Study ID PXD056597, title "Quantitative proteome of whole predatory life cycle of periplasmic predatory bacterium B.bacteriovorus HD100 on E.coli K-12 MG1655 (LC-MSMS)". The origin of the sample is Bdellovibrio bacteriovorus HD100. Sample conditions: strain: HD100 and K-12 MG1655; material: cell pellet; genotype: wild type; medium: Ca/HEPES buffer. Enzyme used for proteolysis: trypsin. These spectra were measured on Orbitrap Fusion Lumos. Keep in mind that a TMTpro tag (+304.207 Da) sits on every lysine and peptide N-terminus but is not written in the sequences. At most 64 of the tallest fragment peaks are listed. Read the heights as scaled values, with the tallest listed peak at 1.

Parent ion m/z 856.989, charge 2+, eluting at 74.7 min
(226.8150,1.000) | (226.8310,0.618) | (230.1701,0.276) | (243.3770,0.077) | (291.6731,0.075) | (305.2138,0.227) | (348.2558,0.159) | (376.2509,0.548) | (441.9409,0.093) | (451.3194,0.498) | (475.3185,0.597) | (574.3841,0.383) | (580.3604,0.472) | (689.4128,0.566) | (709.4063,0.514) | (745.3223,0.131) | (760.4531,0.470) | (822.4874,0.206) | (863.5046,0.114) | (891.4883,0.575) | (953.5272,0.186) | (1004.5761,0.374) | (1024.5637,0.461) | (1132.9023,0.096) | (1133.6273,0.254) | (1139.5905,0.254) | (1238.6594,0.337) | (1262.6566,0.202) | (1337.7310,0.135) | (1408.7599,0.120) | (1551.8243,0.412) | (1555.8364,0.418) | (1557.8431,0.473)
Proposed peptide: AVVDAMIEEK 0.99
Mods: only the fixed ones
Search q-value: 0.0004
Observed mass: 1711.963 Da
Order not fixed by the main ion series: none
Fragment ions: 451.3194 y1, 580.3604 y2, 709.4063 y3, 822.4874 y4, 953.5272 y5, 1024.5637 y6, 1139.5905 y7, 1238.6594 y8, 1337.7310 y9, 376.2509 b1, 475.3185 b2, 574.3841 b3, 689.4128 b4, 760.4531 b5, 891.4883 b6, 1004.5761 b7, 1133.6273 b8, 1262.6566 b9, 348.2558 a1, 305.2138 tag ion